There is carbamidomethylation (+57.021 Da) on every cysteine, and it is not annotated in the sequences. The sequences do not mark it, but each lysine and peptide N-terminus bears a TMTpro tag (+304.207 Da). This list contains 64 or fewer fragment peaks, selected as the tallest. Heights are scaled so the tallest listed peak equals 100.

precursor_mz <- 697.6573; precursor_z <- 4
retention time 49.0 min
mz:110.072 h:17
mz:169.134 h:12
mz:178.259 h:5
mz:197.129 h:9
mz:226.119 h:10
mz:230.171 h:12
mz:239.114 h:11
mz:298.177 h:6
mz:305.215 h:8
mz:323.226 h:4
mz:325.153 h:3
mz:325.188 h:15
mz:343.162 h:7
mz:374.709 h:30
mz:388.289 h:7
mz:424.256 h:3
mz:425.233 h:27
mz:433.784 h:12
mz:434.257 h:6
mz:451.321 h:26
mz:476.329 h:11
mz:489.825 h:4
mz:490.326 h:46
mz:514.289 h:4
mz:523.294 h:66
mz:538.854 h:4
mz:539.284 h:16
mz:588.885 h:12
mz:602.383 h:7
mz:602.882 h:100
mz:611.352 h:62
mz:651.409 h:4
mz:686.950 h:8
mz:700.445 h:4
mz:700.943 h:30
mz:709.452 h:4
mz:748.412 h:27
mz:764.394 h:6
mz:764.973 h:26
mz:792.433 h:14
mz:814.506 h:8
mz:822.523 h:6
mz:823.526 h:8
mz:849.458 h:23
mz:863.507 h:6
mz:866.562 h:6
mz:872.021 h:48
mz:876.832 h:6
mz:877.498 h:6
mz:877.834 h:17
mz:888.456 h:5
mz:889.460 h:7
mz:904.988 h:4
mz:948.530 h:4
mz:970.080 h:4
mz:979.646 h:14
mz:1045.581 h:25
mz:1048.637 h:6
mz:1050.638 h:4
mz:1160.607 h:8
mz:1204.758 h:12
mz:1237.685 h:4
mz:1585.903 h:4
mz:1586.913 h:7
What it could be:
* EKLPQPVQVDPVTHCK, 99%
PTMs: only the fixed ones
Monoisotopic mass: 2786.5935 Da
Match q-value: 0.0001
Organism: Mus musculus
Labelled peaks:
Imm-H: 110.07
internal PV-CO: 169.13
internal PV: 197.13
internal PQ: 226.12
internal TH: 239.11
internal PVT: 298.18
intact tag: 305.22
internal QPV: 325.19
internal QVD: 343.16
y3²⁺: 374.71
internal PVQV: 424.26
y4²⁺: 425.23
b2²⁺: 433.78
b1: 434.26
y1: 451.32
b3²⁺: 490.33
y6-H2O²⁺: 514.29
y6²⁺: 523.29
b4²⁺: 538.85
internal PVQVD: 539.28
b5²⁺: 602.88
y2: 611.35
b6²⁺: 651.41
b7²⁺: 700.94
y3: 748.41
b8²⁺: 764.97
y11²⁺: 792.43
b9²⁺: 814.51
y4: 849.46
b10-NH3²⁺: 863.51
b2: 866.56
b10²⁺: 872.02
y13²⁺: 904.99
y5: 948.53
b12²⁺: 970.08
b3: 979.65
y6: 1045.58
y7: 1160.61
b5: 1204.76

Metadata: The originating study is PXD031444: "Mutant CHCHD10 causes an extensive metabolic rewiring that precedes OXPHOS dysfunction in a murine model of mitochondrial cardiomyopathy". Taxon: Mus musculus. Sample conditions: material: heart. Proteolytic enzyme: trypsin. Acquired on Orbitrap Fusion Lumos with HCD.